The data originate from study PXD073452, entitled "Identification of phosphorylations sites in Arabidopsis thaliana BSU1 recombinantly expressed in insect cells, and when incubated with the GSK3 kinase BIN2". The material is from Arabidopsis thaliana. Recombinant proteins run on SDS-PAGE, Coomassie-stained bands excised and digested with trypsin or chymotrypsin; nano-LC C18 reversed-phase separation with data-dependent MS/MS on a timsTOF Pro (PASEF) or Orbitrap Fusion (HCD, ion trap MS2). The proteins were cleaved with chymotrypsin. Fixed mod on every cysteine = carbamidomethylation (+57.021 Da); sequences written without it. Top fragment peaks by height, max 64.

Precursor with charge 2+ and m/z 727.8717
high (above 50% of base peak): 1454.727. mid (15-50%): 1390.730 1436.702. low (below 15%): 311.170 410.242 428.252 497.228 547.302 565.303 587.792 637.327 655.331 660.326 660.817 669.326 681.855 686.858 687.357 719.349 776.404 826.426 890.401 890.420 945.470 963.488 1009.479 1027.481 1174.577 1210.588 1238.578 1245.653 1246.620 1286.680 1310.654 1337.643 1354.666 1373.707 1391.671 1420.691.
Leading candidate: QLMRVM(ox)DHPNVV
Confidence: 45%
Could also be: QLM(ox)RVMDHPNVV 45%
Precursor neutral mass: 1453.729 Da
Fragment ions (best match):
ion	m/z
precursor	1454.727
b11	1337.643
b10	1238.578
b8	1027.481
y4	428.252
b11^2	669.326
b7	890.420
b8-64	963.488
b10-64	1174.577
precursor-17^2	719.349
b7-64	826.426
int. PNV	311.170
b11-18^2	660.326
a10	1210.588
y5	565.303
y4-18	410.242
b11-17^2	660.817